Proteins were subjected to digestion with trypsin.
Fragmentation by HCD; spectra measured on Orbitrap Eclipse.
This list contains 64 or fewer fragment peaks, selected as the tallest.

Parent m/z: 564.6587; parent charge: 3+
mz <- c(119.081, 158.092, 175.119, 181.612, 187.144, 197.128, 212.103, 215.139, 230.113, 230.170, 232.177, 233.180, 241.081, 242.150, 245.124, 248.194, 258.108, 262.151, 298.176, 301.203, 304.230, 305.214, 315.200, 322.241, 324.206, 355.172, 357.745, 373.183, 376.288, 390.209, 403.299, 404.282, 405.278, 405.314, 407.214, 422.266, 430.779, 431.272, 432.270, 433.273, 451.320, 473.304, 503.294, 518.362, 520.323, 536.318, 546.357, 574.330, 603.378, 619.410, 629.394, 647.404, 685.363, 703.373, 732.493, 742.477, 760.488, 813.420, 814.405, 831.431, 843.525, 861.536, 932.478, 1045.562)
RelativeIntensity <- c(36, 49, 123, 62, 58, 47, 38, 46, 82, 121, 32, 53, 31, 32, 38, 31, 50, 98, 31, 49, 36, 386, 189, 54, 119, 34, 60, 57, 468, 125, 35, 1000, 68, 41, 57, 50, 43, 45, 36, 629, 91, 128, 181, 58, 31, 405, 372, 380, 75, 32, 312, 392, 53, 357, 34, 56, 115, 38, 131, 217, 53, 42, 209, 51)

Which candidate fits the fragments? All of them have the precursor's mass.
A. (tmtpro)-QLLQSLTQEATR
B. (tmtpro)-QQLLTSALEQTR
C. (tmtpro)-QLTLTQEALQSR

Which one? C, (tmtpro)-QLTLTQEALQSR. Number of matched b and y ions: 3 for A, 2 for B and 14 for C.

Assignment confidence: secure, 99%
Ions assigned: y1-NH3 = 158.092 | y1 = 175.119 | LT-CO internal = 187.144 | LT-H2O internal = 197.128 | TQ-H2O internal = 212.103 | LT internal = 215.139 | TQ internal = 230.113 | LQ internal = 242.150 | y2-NH3 = 245.124 | QE internal = 258.108 | y2 = 262.151 | whole tag = 305.214 | y3-NH3 = 373.183 | y3 = 390.209 | a1 = 405.278 | y7-H2O++ = 407.214 | b1 = 433.273 | y4 = 503.294 | a2 = 518.362 | b2 = 546.357 | y5 = 574.330 | a3 = 619.410 | b3-H2O = 629.394 | b3 = 647.404 | y6-H2O = 685.363 | y6 = 703.373 | a4 = 732.493 | b4-H2O = 742.477 | b4 = 760.488 | y7-H2O = 813.420 | y7-NH3 = 814.405 | y7 = 831.431 | b5-H2O = 843.525 | b5 = 861.536 | y8 = 932.478 | y9 = 1045.562